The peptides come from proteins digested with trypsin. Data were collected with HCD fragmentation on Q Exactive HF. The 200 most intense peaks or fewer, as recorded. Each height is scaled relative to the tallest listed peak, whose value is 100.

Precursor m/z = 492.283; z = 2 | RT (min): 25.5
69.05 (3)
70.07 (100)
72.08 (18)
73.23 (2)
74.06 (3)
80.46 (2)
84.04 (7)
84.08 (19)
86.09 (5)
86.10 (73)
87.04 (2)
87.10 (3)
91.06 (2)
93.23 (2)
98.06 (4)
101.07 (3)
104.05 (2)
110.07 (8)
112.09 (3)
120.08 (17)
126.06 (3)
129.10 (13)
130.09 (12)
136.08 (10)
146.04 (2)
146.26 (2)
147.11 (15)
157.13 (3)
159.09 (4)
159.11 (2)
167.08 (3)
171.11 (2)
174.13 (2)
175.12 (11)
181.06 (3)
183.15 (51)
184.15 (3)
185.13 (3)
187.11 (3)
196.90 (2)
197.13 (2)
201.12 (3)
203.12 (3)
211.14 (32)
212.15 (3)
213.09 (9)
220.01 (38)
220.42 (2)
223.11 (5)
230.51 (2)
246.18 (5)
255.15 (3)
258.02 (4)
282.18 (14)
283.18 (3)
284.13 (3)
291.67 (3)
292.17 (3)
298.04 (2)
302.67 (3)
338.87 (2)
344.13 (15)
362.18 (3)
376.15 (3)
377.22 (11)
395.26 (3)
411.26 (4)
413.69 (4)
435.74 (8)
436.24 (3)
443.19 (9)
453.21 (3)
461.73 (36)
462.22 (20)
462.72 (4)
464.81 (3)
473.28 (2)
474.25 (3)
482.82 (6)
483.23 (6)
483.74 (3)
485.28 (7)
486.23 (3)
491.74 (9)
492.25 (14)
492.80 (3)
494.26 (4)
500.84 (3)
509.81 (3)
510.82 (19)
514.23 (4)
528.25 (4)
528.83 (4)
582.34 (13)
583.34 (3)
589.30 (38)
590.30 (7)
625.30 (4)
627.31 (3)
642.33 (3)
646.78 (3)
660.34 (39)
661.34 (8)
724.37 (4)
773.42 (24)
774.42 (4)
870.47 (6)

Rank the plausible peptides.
{"LPLAPDMVK": 0.99}

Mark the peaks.
Imm-P 70.07; Imm-L/I 86.10; a2 183.15; y6 660.34; y5 589.30; b2 211.14; y7 773.42; Imm-K-NH3 84.08; Imm-V 72.08; y1 147.11; internal PDM 344.13; internal PLA 282.18; y1-H2O 129.10; y1-NH3 130.09; y3 377.22; internal PD 213.09; internal PDMV 443.19; y8^2 435.74; y6 13C 661.34; y5 13C 590.30; y8 870.47; y2 246.18; internal PLAPDM 625.30; y7 13C 774.42; y8^2 13C 436.24; a2 13C 184.15; Imm-L/I 13C 87.10; b4 395.26; y6-H2O 642.33; internal APD 284.13; internal LA 185.13; b2 13C 212.15; internal LA-CO 157.13; Imm-M 104.05

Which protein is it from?
RhopH2 (rhoph2, B0M158), residues 935 to 943.

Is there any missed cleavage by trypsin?
No, none.

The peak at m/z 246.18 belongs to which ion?
m/z 246.18 is assigned as y2, that is, the last 2 residues (VK), charge 1+.